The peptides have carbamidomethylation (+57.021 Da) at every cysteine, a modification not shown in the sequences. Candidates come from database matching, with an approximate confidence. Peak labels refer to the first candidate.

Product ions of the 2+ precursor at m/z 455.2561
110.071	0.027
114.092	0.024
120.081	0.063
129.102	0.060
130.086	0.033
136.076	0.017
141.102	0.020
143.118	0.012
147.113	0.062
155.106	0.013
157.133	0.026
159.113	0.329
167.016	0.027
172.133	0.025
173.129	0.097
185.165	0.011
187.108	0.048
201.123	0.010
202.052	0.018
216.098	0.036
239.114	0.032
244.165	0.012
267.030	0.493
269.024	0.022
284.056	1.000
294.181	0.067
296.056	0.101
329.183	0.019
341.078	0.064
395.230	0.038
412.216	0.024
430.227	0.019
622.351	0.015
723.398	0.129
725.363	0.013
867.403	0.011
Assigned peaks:
ion	m/z
y1 +K	147.113
y2 +F	294.181
y3 +T	395.230
y5 +NL	622.351
y6 +T	723.398
b2 +SV	187.108
y1-H2O	129.102
y1-NH3	130.086
a2	159.113
internal TNL	329.183
internal TNLT	430.227
imm F	120.081
Candidates, best first:
  SVTNLTFK [99%]
PTMs: none | Formula: C41H68N10O13 | Calculated monoisotopic mass: 908.4967 Da | Precursor error: +1.0 ppm | Intensity explained: 29% | Protein: Titin isoform X1 (ttn.1, A0AC58GHJ4) | Location: 17115-17122 | Protein's organism: Danio rerio

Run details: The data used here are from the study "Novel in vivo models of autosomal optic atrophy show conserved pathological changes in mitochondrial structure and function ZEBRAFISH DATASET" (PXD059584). The biological source of the sample is Danio rerio. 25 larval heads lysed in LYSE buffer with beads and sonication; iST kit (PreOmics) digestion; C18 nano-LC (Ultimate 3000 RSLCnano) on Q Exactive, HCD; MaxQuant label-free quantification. Sample details: material: larval heads. Protein digestion was performed with trypsin. Mass spectrometer: Q Exactive. Fragment m/z values are singly charged equivalents where a charge could be assigned, and as recorded otherwise.